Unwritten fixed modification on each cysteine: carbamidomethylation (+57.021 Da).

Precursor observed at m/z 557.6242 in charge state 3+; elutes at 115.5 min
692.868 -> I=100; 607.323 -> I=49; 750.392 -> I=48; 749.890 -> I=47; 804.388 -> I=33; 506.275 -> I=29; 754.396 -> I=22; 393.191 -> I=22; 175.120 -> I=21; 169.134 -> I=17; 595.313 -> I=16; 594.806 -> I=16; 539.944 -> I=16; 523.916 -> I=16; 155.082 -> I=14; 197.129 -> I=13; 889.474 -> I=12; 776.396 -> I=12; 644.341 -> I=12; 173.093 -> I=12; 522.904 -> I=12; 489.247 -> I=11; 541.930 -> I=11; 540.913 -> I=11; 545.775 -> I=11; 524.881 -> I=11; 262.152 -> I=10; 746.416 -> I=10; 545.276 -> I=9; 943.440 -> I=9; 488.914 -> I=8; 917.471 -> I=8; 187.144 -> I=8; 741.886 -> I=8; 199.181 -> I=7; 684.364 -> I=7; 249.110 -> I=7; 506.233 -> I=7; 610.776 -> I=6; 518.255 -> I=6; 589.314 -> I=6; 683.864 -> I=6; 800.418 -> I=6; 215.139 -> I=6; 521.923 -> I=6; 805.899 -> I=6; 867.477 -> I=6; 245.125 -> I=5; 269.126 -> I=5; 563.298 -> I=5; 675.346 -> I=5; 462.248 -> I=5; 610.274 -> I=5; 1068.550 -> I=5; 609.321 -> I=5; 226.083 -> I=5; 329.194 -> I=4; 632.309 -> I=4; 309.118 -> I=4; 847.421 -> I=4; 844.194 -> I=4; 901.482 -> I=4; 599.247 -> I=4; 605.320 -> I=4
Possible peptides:
1) ATNPVVAEIFTLMSR + a sodium ion in place of a proton (+21.982 Da) (site open) - fairly confident
Neutral mass: 1669.851 Da
Matched peaks: 175.120 (y(1)); 262.152 (y(2)); 393.191 (y(3)); 506.275 (y(4)); 607.323 (y(5)); 754.396 (y(6)); 867.477 (y(7)); 545.276 (y(9)^2); 594.806 (y(10)^2); 644.341 (y(11)^2); 692.868 (y(12)^2); 462.248 (y(12)^3); 749.890 (y(13)^2); 800.418 (y(14)^2); 173.093 (b(2)); 804.388 (b(8)); 917.471 (b(9)); 245.125 (y(2)-NH3); 489.247 (y(4)-NH3); 589.314 (y(5)-H2O); 683.864 (y(12)-H2O^2); 155.082 (b(2)-H2O); 269.126 (b(3)-H2O); 776.396 (a(8)); 889.474 (a(9)); 169.134 (internal-PV-CO); 187.144 (internal-TL-CO); 197.129 (internal-PV); 215.139 (internal-TL); 518.255 (internal-PVVAE[Cation:Na]); 545.775 (y(9)^2 13C); 595.313 (y(10)^2 13C); 684.364 (y(12)-H2O^2 13C); 750.392 (y(13)^2 13C)

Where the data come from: organism=Chlamydomonas reinhardtii. Cleavage enzyme: trypsin. Which instrument? Orbitrap Exploris 480.